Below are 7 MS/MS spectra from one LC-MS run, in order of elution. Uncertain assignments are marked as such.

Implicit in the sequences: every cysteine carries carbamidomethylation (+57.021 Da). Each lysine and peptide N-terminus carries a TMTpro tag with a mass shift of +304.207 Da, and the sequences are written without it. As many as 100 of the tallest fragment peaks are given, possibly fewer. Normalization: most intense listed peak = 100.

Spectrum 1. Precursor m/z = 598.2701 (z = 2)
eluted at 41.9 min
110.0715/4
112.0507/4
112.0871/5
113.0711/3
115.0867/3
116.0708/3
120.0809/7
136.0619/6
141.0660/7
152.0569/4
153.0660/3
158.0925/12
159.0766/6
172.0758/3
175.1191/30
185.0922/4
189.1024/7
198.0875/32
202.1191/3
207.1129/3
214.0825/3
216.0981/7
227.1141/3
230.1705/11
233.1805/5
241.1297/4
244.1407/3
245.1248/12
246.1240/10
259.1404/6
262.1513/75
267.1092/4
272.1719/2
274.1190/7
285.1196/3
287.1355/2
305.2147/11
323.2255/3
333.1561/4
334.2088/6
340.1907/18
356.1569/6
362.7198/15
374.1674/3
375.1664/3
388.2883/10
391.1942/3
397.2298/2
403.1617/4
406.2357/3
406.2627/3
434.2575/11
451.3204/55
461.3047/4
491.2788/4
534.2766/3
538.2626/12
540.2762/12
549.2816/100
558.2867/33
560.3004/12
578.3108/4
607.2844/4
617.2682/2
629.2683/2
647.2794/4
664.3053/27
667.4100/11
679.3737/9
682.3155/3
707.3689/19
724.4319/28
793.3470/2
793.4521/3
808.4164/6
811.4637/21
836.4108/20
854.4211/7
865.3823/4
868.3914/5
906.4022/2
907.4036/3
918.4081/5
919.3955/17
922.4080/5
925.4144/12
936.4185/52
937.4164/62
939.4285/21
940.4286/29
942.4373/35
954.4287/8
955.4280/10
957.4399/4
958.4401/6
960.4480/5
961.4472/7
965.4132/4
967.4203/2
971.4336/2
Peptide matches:
1. EGS[Phospho]FESR (prob. 99%)
Bond coverage: 6 of 6
Fragment assignments:
ion	m/z
y1	175.1191
y2	262.1513
y3	391.1942
y4	538.2626
b1	434.2575
b2	491.2788
y1-NH3	158.0925
y2-H2O	244.1407
y2-NH3	245.1248
y3-NH3	374.1674
y5-H3PO4	607.2844
y6-H3PO4	664.3053
b3-H3PO4	560.3004
b4-H3PO4	707.3689
b5-H3PO4	836.4108
a1	406.2627
precursor-H3PO4^2	549.2816
R-NH3 immonium	112.0871
F immonium	120.0809
whole tag	305.2147

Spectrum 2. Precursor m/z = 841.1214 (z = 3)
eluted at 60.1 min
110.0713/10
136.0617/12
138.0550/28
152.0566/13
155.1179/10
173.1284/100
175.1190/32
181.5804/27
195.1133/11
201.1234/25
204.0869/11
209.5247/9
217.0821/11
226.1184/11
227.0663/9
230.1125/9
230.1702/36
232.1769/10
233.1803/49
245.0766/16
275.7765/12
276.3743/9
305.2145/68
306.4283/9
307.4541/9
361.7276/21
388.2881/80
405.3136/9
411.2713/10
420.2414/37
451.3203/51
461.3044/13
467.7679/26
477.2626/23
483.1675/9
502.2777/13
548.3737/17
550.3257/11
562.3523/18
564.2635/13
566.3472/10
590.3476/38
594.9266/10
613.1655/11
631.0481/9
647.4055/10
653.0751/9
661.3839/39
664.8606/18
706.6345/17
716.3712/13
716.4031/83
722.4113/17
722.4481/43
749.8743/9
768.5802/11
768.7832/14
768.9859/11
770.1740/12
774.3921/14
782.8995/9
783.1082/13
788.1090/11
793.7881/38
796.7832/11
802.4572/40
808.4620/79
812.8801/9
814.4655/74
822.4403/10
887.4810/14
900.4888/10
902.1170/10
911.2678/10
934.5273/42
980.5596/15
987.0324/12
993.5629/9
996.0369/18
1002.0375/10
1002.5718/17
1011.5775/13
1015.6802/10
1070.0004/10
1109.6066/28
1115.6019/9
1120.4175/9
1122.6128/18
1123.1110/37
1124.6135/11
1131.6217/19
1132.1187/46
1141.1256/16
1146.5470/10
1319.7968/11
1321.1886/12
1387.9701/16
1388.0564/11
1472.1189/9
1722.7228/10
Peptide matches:
1. DGLAPEKTS[Phospho]PDRDK (prob. 98%)
Bond coverage: 9 of 13
Fragment assignments:
ion	m/z
y1	451.3203
y2	566.3472
y3	722.4481
y3^2	361.7276
y5	934.5273
y5^2	467.7679
b1	420.2414
b2	477.2626
b3	590.3476
b4	661.3839
b6	887.4810
y6-H3PO4^2	502.2777
y13-H3PO4^2	1002.5718
b13-H3PO4^2	987.0324
a3	562.3523
precursor-H3PO4^3	808.4620
whole tag	305.2145

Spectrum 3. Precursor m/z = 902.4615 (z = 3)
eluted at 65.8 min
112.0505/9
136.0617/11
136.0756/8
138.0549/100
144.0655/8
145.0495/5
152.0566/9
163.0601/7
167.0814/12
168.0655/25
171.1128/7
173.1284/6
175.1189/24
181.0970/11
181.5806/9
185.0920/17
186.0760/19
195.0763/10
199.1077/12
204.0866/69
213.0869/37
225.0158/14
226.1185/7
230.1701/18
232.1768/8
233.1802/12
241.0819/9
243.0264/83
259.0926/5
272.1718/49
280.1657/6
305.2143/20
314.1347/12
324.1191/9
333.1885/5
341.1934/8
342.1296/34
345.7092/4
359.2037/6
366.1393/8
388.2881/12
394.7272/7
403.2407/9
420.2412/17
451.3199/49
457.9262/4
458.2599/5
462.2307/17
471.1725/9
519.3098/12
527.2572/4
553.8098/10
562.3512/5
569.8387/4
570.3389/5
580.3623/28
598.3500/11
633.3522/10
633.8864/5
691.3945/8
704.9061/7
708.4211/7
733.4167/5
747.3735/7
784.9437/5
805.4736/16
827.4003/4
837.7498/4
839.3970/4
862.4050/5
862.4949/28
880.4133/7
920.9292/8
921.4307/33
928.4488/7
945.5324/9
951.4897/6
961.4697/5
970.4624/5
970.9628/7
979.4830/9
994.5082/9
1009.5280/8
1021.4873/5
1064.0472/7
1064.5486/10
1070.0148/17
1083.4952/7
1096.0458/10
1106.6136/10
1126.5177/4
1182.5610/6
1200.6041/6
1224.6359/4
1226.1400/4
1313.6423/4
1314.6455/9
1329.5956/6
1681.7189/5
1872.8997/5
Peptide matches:
1. KGTENGVNGTLTSNVADS[Phospho]PR (prob. 75%)
2. KGTENGVNGTLTS[Phospho]NVADSPR (prob. 10%)
Localization is not certain.
Fragment assignments for the first candidate:
ion	m/z
y1	175.1189
y2	272.1718
b5^2	569.8387
b6^2	598.3500
b8^2	704.9061
b9^2	733.4167
y3-H3PO4	341.1934
y5-H3PO4	527.2572
y8-H3PO4	827.4003
y9-H3PO4	928.4488
y13-H3PO4	1313.6423
whole tag	305.2143
b5^2 M+1	570.3389

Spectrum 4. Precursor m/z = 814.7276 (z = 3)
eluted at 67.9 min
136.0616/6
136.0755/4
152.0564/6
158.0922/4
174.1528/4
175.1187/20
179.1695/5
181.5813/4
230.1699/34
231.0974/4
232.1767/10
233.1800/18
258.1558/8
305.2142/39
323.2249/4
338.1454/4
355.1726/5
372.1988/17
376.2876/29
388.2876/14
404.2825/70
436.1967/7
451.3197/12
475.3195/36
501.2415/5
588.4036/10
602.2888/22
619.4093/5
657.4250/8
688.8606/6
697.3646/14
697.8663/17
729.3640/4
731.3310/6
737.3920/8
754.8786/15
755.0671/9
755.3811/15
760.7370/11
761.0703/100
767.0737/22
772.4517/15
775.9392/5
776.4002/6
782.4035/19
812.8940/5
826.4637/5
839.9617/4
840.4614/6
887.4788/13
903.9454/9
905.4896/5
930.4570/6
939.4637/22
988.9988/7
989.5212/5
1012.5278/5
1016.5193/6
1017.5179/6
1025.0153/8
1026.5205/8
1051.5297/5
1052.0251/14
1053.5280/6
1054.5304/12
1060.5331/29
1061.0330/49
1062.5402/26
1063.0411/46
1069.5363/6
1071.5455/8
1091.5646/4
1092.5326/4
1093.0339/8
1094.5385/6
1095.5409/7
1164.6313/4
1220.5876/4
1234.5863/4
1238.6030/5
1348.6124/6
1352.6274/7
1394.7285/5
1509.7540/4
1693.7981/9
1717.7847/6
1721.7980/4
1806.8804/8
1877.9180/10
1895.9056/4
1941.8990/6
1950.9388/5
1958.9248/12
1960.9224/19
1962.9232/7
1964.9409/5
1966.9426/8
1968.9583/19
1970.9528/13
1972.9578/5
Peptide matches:
1. VALS[Phospho]DDETKETENM[Oxidation]R (prob. 99%)
Bond coverage: 7 of 14
Fragment assignments:
ion	m/z
y1	175.1187
y3	436.1967
y9^2	729.3640
b1	404.2825
b2	475.3195
b3	588.4036
b11^2	939.4637
y1-NH3	158.0922
y2-CH4SO	258.1558
y3-CH4SO	372.1988
y4-CH4SO	501.2415
y5-CH4SO	602.2888
y6-CH4SO	731.3310
y9-CH4SO^2	697.3646
b4-H3PO4	657.4250
b4-H2O	737.3920
b5-H3PO4	772.4517
b6-H3PO4	887.4788
b7-H3PO4	1016.5193
b10-H3PO4^2	839.9617
a1	376.2876
whole tag	305.2142
y9-CH4SO^2 M+1	697.8663
b10-H3PO4^2 M+1	840.4614
b7-H3PO4 M+1	1017.5179

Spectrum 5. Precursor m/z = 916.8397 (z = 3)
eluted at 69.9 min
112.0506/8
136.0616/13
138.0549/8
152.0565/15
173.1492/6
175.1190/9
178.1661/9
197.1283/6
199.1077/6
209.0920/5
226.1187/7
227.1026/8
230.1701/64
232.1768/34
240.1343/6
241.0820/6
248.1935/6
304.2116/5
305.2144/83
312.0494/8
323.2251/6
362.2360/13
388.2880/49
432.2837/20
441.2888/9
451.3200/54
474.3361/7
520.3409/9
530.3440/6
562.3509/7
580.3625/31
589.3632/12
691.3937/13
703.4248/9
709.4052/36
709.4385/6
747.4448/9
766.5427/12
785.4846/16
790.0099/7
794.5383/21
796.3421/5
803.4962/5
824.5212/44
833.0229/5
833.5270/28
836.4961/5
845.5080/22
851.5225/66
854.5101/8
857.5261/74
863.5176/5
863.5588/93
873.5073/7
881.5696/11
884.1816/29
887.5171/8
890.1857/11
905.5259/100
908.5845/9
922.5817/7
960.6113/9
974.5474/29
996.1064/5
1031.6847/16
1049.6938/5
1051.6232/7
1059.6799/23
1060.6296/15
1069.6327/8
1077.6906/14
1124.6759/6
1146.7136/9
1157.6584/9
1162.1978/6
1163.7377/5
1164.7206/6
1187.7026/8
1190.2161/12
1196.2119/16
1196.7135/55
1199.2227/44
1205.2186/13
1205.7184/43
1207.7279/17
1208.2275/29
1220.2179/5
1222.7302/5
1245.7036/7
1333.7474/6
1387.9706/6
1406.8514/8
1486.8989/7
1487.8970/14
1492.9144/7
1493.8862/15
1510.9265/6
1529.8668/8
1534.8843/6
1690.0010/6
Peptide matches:
1. GKS[Phospho]PVSKS[Phospho]PVEEK (prob. 99%)
Bond coverage: 7 of 12
Fragment assignments:
ion	m/z
y1	451.3200
y2	580.3625
y3	709.4052
y5	905.5259
b1	362.2360
b2	794.5383
b5	1157.6584
y2-H2O	562.3509
y3-H2O	691.3937
y5-H2O	887.5171
y6-H3PO4	974.5474
y7-H3PO4	1406.8514
y8-H3PO4	1493.8862
y8-H3PO4^2	747.4448
y10-H3PO4	1690.0010
y10-H3PO4^2	845.5080
b3-H3PO4	863.5588
b3-H3PO4^2	432.2837
b4-H3PO4	960.6113
b5-H3PO4	1059.6799
b5-H3PO4^2	530.3440
b6-H3PO4	1146.7136
b7-H3PO4^2	790.0099
b8-H3PO4^2	873.5073
a2	766.5427
precursor-H3PO4^3	884.1816
whole tag	305.2144

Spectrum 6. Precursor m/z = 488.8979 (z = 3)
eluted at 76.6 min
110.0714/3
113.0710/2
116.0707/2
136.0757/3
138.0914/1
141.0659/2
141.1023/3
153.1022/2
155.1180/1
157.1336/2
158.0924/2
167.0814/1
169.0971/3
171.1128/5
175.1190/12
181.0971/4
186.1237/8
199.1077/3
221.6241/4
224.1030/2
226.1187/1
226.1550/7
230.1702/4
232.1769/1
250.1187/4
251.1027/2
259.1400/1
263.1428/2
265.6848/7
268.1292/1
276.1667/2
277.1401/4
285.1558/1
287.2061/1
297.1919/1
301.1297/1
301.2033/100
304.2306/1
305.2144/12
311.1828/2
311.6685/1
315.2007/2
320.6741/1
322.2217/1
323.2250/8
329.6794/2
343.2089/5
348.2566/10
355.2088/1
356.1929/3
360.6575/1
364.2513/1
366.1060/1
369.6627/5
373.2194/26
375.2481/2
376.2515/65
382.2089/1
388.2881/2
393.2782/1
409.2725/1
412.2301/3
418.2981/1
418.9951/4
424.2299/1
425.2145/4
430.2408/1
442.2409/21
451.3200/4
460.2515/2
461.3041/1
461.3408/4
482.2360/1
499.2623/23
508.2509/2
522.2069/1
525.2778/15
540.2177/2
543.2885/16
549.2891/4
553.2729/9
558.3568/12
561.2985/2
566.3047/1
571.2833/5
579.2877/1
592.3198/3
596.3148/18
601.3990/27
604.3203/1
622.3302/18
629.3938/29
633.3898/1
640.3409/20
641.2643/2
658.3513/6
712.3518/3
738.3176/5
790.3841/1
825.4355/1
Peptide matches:
1. AIS[Phospho]APTS[Phospho]PTR (prob. 99%)
Bond coverage: 7 of 9
Fragment assignments:
ion	m/z
y1	175.1190
y2	276.1667
y3	373.2194
y4	540.2177
y5	641.2643
y6	738.3176
y6^2	369.6627
b1	376.2515
y1-NH3	158.0924
y2-NH3	259.1400
y3-H2O	355.2088
y3-NH3	356.1929
y4-H3PO4	442.2409
y4-H2O	522.2069
y4-H3PO4^2	221.6241
y5-H3PO4	543.2885
y6-H3PO4	640.3409
y6-H3PO4^2	320.6741
y6-H2O^2	360.6575
b3-H3PO4	558.3568
b4-H3PO4	629.3938
a1	348.2566
a2	461.3408
int(PTS[Phospho])	366.1060
whole tag	305.2144

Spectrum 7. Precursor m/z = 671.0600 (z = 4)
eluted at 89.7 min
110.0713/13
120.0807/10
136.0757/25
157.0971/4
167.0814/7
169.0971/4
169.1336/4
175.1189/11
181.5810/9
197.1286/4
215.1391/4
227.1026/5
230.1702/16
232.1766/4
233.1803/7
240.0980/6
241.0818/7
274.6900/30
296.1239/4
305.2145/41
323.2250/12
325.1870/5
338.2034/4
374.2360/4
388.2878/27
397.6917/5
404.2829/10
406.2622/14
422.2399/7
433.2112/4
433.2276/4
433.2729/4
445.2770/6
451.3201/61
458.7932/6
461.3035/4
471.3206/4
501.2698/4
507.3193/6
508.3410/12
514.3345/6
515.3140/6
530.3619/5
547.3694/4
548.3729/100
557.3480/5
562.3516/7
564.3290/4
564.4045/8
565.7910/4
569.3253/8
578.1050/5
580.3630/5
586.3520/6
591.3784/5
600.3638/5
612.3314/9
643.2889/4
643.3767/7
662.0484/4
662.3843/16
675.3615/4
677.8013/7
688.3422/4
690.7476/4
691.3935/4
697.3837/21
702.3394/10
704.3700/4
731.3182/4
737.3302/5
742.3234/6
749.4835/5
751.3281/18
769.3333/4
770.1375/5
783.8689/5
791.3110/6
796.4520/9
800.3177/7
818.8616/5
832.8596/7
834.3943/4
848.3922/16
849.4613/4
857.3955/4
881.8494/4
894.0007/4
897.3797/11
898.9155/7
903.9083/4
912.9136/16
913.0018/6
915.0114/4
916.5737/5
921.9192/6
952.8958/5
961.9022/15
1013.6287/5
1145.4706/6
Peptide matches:
1. TASET[Phospho]RS[Phospho]EGSEYEEIPK (prob. 55%)
2. TASET[Phospho]RSEGS[Phospho]EYEEIPK (prob. 10%)
3. TAS[Phospho]ETRS[Phospho]EGSEYEEIPK (prob. 10%)
4. TASETRS[Phospho]EGS[Phospho]EYEEIPK (prob. 10%)
Localization is not certain.
Fragment assignments for the first candidate:
ion	m/z
y1	451.3201
y2	548.3729
y2^2	274.6900
b1	406.2622
b3	564.3290
b11^2	800.3177
b12^2	881.8494
y2-H2O	530.3619
b4-H2O	675.3615
b9-H3PO4^2	643.2889
b11-H3PO4^2	751.3281
b11-H2O^2	791.3110
b12-H3PO4^2	832.8596
b13-H3PO4^2	897.3797
b14-H3PO4^2	961.9022
Y immonium	136.0757
whole tag	305.2145

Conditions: The sample was sourced from Homo sapiens. Sample conditions: material: cortical organoids. The protease used was trypsin. The measurements used Orbitrap Fusion Lumos as the mass spectrometer and HCD for fragmentation.